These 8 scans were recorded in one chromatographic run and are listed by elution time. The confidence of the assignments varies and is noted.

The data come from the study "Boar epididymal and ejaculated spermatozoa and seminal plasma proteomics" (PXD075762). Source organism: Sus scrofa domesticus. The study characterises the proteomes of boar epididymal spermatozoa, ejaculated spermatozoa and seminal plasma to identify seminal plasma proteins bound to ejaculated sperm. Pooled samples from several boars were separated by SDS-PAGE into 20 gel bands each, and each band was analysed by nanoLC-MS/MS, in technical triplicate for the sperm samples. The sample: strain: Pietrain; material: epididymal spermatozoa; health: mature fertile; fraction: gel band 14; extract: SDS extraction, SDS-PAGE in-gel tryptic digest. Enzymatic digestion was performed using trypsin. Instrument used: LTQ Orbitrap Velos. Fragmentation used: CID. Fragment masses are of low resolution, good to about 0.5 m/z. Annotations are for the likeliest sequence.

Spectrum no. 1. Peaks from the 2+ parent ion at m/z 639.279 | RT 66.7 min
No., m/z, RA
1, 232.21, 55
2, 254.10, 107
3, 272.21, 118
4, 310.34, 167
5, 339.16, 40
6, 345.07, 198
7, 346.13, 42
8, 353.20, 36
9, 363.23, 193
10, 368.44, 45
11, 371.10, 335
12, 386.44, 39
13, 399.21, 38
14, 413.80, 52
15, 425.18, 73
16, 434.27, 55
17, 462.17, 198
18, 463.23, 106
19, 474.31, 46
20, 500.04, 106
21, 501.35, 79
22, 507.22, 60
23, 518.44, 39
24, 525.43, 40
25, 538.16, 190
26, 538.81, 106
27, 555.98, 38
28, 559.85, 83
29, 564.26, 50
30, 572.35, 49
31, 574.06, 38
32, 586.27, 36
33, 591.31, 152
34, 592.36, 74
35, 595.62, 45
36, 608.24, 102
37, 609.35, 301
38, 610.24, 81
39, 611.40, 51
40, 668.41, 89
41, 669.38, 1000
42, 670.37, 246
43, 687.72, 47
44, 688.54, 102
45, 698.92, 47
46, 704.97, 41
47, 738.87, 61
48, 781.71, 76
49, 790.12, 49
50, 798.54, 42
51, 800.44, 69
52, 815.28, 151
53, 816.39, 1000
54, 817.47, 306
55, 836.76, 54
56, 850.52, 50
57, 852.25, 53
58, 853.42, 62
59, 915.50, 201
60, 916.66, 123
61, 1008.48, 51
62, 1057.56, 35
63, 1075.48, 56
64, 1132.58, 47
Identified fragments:
* 310.34 = y2
* 425.18 = y3
* 572.35 = y4
* 669.38 = y5
* 816.39 = y6
* 915.50 = y7
* 1075.48 = y8
* 538.16 = y8(2+)
* 363.23 = b3
* 462.17 = b4
* 609.35 = b5
* 853.42 = b7
* 1057.56 = y8-H2O
* 345.07 = b3-H2O
* 591.31 = b5-H2O
* 434.27 = a4
* 592.36 = b5-H2O 13C
* 610.24 = b5 13C
* 670.37 = y5 13C
* 817.47 = y6 13C
* 916.66 = y7 13C
Best hit: DSC[+57.0215]VFPFN[+0.9840]YK - 98%
Elemental formula: C59H80N12O18S | Monoisotopic mass: 1276.5434 Da | Matched intensity: 62% | Bonds covered: 7 of 9 | Taxon: Sus scrofa | Neutral mass: 1276.543 Da

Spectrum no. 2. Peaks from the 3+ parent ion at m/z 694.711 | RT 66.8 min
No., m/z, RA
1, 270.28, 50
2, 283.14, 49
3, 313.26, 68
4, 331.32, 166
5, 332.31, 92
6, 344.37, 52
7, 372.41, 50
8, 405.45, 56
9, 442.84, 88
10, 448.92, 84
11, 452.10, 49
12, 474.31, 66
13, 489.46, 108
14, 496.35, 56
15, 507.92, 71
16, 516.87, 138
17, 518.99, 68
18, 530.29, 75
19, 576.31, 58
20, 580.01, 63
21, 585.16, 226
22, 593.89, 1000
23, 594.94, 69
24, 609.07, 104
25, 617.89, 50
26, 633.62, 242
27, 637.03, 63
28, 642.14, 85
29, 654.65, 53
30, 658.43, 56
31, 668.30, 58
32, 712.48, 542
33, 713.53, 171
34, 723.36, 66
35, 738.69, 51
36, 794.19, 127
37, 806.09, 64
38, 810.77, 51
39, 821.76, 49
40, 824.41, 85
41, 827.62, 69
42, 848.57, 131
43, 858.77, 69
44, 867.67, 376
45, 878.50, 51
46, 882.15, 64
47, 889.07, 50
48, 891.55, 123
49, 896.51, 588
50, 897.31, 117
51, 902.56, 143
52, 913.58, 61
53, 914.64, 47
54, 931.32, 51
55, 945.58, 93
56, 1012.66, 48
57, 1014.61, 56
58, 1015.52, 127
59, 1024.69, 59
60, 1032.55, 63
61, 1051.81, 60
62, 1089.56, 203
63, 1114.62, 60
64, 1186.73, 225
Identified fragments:
* 496.35 = y3
* 848.57 = y7
* 1089.56 = y10
* 1186.73 = y11
* 593.89 = y11(2+)
* 270.28 = b2
* 712.48 = b6
* 896.51 = b8
* 448.92 = b8(2+)
* 617.89 = b12(2+)
* 794.19 = b16(2+)
* 867.67 = b17(2+)
* 331.32 = y2-H2O
* 1014.61 = y9-H2O
* 878.50 = b8-H2O
* 609.07 = b12-H2O(2+)
* 516.87 = y9(2+) or b10-H2O(2+)
* 713.53 = b6 13C
Best hit: LRPTPFPSPGPSPALAFW[+15.9949]K - 75%
Neutral mass: 2081.111 Da

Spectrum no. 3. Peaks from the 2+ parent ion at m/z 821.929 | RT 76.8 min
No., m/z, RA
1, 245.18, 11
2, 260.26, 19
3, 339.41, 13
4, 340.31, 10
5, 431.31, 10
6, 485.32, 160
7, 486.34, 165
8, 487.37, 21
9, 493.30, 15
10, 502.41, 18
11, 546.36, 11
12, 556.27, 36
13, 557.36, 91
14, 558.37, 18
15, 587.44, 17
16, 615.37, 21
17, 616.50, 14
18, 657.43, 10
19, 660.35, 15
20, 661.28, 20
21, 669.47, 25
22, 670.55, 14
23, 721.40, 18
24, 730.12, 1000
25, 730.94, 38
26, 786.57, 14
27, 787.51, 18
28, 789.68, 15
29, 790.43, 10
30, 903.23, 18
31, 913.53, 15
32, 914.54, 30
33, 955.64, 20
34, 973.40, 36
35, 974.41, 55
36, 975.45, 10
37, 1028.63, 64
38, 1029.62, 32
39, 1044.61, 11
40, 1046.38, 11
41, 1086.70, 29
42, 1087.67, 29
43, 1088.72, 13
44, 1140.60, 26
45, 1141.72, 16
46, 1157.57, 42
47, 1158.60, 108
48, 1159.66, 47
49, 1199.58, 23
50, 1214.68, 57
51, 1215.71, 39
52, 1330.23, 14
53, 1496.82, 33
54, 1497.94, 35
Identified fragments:
* 260.26 = y2
* 486.34 = y4
* 557.36 = y5
* 914.54 = y8
* 1028.63 = y9
* 1214.68 = y10
* 730.12 = y12(2+)
* 615.37 = b5
* 973.40 = b8
* 1086.70 = b9
* 1157.57 = b10
* 1496.82 = b13
* 1140.60 = b10-NH3
* 487.37 = y4 13C
* 558.37 = y5 13C
* 1029.62 = y9 13C
* 1141.72 = b10-NH3 13C
* 1215.71 = y10 13C
* 1497.94 = b13 13C
Best hit: ALPFWNDEIAPQ[+0.9840]IK - 75%
Neutral mass: 1641.843 Da

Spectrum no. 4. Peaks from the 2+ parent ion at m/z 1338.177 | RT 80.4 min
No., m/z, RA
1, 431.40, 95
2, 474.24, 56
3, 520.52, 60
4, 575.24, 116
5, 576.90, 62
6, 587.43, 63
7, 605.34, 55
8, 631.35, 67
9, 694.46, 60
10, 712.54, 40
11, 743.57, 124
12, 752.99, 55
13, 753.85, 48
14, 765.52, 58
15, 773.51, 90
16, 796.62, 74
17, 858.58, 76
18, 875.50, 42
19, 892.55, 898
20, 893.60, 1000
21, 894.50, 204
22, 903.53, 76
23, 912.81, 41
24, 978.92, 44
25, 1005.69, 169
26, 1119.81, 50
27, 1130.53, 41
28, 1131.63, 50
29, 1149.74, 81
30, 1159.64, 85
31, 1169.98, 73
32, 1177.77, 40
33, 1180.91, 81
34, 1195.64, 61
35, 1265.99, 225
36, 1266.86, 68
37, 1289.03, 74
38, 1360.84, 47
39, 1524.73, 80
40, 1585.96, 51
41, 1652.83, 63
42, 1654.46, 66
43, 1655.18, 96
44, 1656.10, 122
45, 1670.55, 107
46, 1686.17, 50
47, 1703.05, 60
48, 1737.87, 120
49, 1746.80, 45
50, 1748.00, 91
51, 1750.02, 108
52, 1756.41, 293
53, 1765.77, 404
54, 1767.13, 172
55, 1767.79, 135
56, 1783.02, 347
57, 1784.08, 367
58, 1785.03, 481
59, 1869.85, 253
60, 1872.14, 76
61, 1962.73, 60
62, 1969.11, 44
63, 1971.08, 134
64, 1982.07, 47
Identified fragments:
* 694.46 = y6
* 892.55 = y8
* 1005.69 = y9
* 1265.99 = y11
* 1655.18 = y14
* 1783.02 = y15
* 1869.85 = y16
* 1969.11 = y17
* 1180.91 = y20(2+)
* 431.40 = b4
* 893.60 = b8
* 1149.74 = b10
* 1982.07 = b17
* 1131.63 = b10-H2O
* 1652.83 = b14-H2O
* 1767.13 = b15-NH3
* 894.50 = b8 13C
* 1266.86 = y11 13C
* 1656.10 = y14 13C
Best hit: ESVN[+0.9840]YLVSQQNM[+15.9949]FLIPTSYSPLK - 90%
Elemental formula: C121H187N27O39S | Monoisotopic mass: 2674.3200 Da | Matched intensity: 48% | Bonds covered: 11 of 22 | Neutral mass: 2674.339 Da

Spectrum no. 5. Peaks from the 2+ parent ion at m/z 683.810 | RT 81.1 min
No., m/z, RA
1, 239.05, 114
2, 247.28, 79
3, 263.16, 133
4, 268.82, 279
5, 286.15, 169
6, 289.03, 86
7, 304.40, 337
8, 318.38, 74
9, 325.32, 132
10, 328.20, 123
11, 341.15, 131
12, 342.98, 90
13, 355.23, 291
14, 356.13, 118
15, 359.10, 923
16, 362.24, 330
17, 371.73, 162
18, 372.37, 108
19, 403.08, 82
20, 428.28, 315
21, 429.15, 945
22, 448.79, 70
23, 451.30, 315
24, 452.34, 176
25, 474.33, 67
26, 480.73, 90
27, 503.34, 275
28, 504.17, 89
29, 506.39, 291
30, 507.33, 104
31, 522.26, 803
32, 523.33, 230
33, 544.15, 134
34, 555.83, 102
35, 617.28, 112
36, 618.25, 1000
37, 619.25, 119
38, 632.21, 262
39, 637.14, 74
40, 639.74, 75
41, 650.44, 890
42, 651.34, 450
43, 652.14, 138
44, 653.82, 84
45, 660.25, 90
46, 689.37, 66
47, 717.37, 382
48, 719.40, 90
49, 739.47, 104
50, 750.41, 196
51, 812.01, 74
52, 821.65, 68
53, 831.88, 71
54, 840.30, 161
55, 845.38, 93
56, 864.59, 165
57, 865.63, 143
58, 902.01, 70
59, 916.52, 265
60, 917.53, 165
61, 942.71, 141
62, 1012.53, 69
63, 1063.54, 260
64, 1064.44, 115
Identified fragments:
* 304.40 = y2
* 451.30 = y3
* 522.26 = y4
* 650.44 = y5
* 864.59 = y7
* 506.39 = y8(2+)
* 555.83 = y9(2+)
* 503.34 = b4
* 618.25 = b5
* 717.37 = b6
* 845.38 = b7
* 916.52 = b8
* 1063.54 = b9
* 328.20 = a3
* 689.37 = a6
* 504.17 = b4 13C
* 523.33 = y4 13C
* 619.25 = b5 13C
* 651.34 = y5 13C
* 917.53 = b8 13C
* 1064.44 = b9 13C
Best hit: C[+39.9949]LVM[+15.9949]DVQAFER - 75%
Neutral mass: 1365.605 Da

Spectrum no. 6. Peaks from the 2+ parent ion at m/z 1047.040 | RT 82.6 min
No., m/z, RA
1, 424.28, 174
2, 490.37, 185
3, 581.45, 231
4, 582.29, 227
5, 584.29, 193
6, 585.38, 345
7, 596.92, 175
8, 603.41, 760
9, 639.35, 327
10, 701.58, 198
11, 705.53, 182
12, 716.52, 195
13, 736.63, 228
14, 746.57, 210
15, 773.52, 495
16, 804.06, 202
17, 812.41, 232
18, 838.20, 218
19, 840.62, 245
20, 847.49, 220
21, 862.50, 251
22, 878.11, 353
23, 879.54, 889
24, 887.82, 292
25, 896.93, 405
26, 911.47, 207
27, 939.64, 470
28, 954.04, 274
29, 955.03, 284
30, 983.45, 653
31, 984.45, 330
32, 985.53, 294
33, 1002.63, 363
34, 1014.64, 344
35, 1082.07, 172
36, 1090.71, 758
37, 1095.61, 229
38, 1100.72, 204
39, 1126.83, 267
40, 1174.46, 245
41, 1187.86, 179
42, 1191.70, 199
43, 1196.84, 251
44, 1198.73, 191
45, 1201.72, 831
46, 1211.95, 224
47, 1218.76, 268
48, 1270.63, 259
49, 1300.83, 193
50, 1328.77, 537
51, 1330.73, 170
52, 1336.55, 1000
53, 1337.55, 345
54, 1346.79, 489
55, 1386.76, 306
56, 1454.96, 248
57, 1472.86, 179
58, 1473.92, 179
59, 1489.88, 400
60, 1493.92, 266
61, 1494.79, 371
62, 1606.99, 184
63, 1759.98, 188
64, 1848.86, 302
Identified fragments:
* 603.41 = y5
* 716.52 = y6
* 773.52 = y7
* 1090.71 = y10
* 1218.76 = y11
* 1346.79 = y12
* 1493.92 = y13
* 1606.99 = y14
* 804.06 = y14(2+)
* 896.93 = y16(2+)
* 746.57 = b7
* 1002.63 = b9
* 1489.88 = b14
* 1848.86 = b17
* 585.38 = y5-H2O
* 1201.72 = y11-NH3
* 581.45 = b6-H2O
* 1472.86 = b14-NH3
* 1473.92 = b14-NH3 13C
Best hit: SVIEGLFQQGLM[+15.9949]GIETEPK with an M+1 precursor - 99%
Elemental formula: C92H150N22O31S | Monoisotopic mass: 2091.0558 Da | Matched intensity: 35% | Bonds covered: 10 of 18 | Neutral mass: 2092.065 Da (M+1 peak)

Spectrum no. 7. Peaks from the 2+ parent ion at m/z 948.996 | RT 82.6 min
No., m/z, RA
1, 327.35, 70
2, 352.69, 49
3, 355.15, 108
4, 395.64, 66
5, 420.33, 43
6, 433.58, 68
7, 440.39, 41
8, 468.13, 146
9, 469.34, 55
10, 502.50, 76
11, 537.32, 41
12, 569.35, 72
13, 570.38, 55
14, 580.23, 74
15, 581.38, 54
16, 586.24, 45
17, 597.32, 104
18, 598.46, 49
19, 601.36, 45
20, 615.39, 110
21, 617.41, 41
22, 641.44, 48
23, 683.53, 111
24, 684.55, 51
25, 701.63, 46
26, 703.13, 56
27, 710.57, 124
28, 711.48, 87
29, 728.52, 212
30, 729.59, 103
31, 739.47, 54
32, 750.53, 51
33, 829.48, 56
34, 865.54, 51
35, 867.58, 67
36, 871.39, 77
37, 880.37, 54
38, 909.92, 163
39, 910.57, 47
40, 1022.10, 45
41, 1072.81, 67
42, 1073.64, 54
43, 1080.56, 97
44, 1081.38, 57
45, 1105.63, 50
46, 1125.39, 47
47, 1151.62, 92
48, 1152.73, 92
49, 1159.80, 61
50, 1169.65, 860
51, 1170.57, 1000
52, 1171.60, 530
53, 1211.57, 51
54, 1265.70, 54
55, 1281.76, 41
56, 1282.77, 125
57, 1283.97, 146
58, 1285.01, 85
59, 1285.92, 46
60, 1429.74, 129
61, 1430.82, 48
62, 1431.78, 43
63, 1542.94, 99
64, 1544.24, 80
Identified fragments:
* 420.33 = y4
* 739.47 = y7
* 1169.65 = y11
* 1282.77 = y12
* 1429.74 = y13
* 1542.94 = y14
* 355.15 = b4
* 468.13 = b5
* 615.39 = b6
* 728.52 = b7
* 1151.62 = y11-H2O
* 1152.73 = y11-NH3
* 1265.70 = y12-NH3
* 597.32 = b6-H2O
* 710.57 = b7-H2O
* 327.35 = a4
* 440.39 = a5
* 598.46 = b6-H2O 13C
* 729.59 = b7 13C
* 1430.82 = y13 13C
Best hit: SPGIIFIPGYISTMN[+0.9840]GTK - 80%
Neutral mass: 1895.977 Da

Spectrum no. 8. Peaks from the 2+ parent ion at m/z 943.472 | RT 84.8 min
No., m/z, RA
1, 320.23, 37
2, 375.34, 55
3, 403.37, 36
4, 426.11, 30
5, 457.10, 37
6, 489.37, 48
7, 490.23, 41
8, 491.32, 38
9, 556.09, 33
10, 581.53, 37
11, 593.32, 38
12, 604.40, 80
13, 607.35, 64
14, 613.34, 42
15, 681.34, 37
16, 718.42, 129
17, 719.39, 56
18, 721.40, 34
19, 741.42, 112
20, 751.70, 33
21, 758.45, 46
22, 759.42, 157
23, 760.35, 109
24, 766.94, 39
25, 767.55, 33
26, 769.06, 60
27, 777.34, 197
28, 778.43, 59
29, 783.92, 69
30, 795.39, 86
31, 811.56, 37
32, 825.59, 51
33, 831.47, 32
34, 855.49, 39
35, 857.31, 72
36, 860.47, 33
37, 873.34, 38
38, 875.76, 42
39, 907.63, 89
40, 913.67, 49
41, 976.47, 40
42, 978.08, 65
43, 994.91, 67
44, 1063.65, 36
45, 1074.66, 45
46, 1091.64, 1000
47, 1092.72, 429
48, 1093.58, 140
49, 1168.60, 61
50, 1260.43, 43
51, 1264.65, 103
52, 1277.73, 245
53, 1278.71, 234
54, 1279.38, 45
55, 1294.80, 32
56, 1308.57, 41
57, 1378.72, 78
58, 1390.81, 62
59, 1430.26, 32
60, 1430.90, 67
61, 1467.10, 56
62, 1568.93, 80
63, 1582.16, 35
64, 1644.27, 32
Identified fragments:
* 604.40 = y5
* 718.42 = y6
* 831.47 = y7
* 1091.64 = y9
* 1277.73 = y10
* 1378.72 = y11
* 783.92 = y13(2+)
* 320.23 = b3
* 795.39 = b7
* 1168.60 = b10
* 976.47 = y8-H2O
* 1074.66 = y9-NH3
* 403.37 = b4-H2O
* 777.34 = b7-H2O
* 1264.65 = b11-H2O
* 767.55 = a7
* 719.39 = y6 13C
* 778.43 = b7-H2O 13C
* 1092.72 = y9 13C
* 1278.71 = y10 13C
Best hit: GVYTSTWPYLNWIASK - 90%
Elemental formula: C91H128N20O24 | Monoisotopic mass: 1884.9410 Da | Matched intensity: 56% | Bonds covered: 7 of 15 | Neutral mass: 1884.929 Da